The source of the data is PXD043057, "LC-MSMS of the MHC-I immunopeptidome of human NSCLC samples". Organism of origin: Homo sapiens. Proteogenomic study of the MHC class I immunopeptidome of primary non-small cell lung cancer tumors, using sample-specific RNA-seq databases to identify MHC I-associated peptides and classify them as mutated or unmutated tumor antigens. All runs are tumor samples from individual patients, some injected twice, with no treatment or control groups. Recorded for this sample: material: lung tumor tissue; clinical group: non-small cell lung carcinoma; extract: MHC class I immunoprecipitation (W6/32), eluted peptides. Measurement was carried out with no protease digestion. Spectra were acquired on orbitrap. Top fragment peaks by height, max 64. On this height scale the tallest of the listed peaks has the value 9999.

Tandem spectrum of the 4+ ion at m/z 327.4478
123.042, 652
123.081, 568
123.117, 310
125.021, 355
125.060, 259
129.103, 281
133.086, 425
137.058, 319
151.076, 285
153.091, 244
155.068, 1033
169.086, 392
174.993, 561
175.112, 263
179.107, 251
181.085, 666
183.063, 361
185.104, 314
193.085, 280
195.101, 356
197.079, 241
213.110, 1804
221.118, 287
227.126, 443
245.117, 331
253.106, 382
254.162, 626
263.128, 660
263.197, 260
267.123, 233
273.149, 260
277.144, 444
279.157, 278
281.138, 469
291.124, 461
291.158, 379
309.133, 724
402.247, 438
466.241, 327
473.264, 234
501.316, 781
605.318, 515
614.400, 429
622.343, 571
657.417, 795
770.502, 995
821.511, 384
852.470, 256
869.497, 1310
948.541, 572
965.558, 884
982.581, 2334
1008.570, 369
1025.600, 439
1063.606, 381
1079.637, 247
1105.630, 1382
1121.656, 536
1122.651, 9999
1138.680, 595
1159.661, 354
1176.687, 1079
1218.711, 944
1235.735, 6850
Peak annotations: 402.25 = y3, 501.32 = y4, 614.40 = y5, 770.50 = y6, 982.58 = y8, 1138.68 = y9, 1235.74 = y10, 965.56 = y8-NH3, 1121.66 = y9-NH3, 1218.71 = y10-NH3, 466.24 = internal PRPD, 622.34 = internal PRPDR
Rank 1: APRPDRLVNRL [firm]
PTMs: none; Chemical formula: C56H99N21O15; Monoisotopic mass: 1305.7630 Da; Mass error: -0.7 ppm; Matched intensity: 31%; Cleavages seen: 7 of 10; Neutral mass: 1305.762 Da